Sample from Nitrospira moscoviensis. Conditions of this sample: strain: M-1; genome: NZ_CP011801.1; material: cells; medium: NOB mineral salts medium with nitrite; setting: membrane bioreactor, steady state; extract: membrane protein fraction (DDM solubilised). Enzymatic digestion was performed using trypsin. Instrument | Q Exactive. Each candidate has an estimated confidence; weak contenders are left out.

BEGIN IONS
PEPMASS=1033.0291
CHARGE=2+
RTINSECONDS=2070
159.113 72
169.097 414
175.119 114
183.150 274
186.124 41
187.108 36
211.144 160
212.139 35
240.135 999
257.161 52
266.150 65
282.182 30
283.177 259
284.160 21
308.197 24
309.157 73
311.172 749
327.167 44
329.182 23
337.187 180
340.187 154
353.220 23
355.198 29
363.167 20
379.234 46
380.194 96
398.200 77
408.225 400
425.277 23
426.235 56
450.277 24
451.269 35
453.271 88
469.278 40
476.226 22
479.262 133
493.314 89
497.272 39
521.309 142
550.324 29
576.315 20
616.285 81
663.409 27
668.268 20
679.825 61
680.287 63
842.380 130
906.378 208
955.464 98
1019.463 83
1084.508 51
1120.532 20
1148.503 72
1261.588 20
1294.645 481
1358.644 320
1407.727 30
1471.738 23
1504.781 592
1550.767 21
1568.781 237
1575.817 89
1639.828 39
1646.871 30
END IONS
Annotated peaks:
175.119,y1 +R
476.226,y3 +WD
680.287,y5 +GM(+15.99)
906.378,y7 +PE
1019.463,y8 +L
1148.503,y9 +E
1261.588,y10 +I
1358.644,y11 +P
679.825,y11++
1471.738,y12 +I
1568.781,y13 +P
1639.828,y14 +A
187.108,b2 +SV
284.160,b3 +P
355.198,b4 +A
426.235,b5 +A
497.272,b6 +A
616.285,y5-CH4SO
842.380,y7-CH4SO
955.464,y8-CH4SO
1084.508,y9-CH4SO
1294.645,y11-CH4SO
1407.727,y12-CH4SO
1504.781,y13-CH4SO
1550.767,y13-H2O
1575.817,y14-CH4SO
169.097,b2-H2O
266.150,b3-H2O
337.187,b4-H2O
408.225,b5-H2O
479.262,b6-H2O
576.315,b7-H2O
159.113,a2
469.278,a6
240.135,int PAA
282.182,int API
308.197,int PIP
311.172,int PAAA
340.187,int PIE
353.220,int AAPI
379.234,int APIP
453.271,int IPIE
521.309,int PAAAPI
550.324,int PIPIE
663.409,int PIPIEL
Possible peptides:
* SVPAAAPIPIELPEGM(+15.99)WDR (99%)
Theoretical neutral mass: 2064.0350 Da; Error: +4.2 ppm; Matched intensity: 83%; Backbone bonds with an ion: 14 of 18; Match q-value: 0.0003; Protein match: DUF2934 domain-containing protein (NITMOv2_3827, A0A0K2GGZ9); Organism: Nitrospira moscoviensis